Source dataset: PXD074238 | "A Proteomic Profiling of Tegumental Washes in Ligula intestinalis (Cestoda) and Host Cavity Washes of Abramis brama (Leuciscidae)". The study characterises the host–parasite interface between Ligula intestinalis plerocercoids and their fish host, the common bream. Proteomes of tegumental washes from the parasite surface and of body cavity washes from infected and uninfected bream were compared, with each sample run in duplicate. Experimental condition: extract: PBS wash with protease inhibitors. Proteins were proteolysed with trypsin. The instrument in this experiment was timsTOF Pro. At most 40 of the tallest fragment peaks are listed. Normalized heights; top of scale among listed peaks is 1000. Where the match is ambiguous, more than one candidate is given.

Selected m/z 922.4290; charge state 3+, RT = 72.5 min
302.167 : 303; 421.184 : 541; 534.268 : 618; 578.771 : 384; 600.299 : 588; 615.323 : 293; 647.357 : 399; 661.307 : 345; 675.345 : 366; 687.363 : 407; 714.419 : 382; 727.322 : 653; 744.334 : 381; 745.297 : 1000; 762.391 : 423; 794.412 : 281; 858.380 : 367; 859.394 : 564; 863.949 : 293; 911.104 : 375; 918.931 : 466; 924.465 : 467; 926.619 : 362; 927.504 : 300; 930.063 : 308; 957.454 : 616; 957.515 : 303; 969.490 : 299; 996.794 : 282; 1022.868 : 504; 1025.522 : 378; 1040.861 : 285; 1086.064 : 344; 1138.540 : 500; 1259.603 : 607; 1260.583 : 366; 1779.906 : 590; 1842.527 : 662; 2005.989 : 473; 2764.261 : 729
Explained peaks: 421.18 y3 | 534.27 y4 | 647.36 y5 | 727.32 y12^2+ | 745.30 b8 | 858.38 b9 | 957.45 b10
Leading candidate: GAGTDEDVLVEILC(+57.02)TSTNQDILNC(+57.02)K
Conf.: 90%
Calculated mass: 2764.2895 Da
Mass error: -8.8 ppm
Share of listed intensity explained: 24%
Cleavages seen: 7 of 24
Precursor neutral mass: 2764.265 Da